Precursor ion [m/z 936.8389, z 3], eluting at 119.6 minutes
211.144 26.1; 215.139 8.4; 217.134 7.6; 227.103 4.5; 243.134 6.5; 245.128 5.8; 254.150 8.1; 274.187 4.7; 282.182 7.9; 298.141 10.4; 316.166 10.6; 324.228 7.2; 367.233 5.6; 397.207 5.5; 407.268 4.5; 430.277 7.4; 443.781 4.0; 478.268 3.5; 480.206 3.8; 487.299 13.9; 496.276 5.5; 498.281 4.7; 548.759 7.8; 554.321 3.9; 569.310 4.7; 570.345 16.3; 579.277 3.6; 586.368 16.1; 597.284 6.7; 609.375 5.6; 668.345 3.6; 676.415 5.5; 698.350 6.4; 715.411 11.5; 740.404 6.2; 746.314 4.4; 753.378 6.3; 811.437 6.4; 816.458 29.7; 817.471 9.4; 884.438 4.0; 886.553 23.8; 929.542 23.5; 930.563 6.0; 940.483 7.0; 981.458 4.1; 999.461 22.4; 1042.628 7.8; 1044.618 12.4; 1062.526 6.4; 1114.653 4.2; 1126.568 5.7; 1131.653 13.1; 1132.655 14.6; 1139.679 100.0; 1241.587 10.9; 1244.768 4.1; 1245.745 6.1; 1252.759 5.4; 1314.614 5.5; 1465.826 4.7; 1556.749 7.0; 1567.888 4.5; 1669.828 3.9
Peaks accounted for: 1139.679 -> y11, 816.458 -> y8, 211.144 -> int IP, 929.542 -> y9, 570.345 -> y11^2+, 586.368 -> y6, 487.299 -> y5, 715.411 -> y7, 1241.587 -> b11, 316.166 -> int PFA, 215.139 -> a2, 254.150 -> int PGV, 282.182 -> int AIP, 1042.628 -> y10, 217.134 -> int PF-CO, 430.277 -> y4, 324.228 -> int IPL, 940.483 -> b9, 1556.749 -> b14, 243.134 -> b2, 811.437 -> b8, 740.404 -> b7, 245.128 -> int PF, 1126.568 -> b10, 367.233 -> int PGVL, 496.276 -> b5, 397.207 -> b4, 1252.759 -> y12, 569.310 -> int PGVLMA, 274.187 -> y2, 227.103 -> int EP, 1669.828 -> b15, 554.321 -> int PLLTE, 478.268 -> b5-H2O
Proposed peptide: IEPGVLMAEWDPFAIPLLTEVGGVVR, probability 0.99
Error: +0.6 ppm | Explained intensity: 65% | Cleavages seen: 18 of 25 | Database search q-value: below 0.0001 | Species: Myxococcus xanthus | Residues whose order the peaks leave open: I1-E2, P3-G4, L6-M7, P12-A14, G23-V24, V25-R26

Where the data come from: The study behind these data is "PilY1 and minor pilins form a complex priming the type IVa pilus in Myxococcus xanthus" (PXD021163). The sample comes from Myxococcus xanthus DK 1622. The digesting enzyme was trypsin. Note that the instrument was Q Exactive.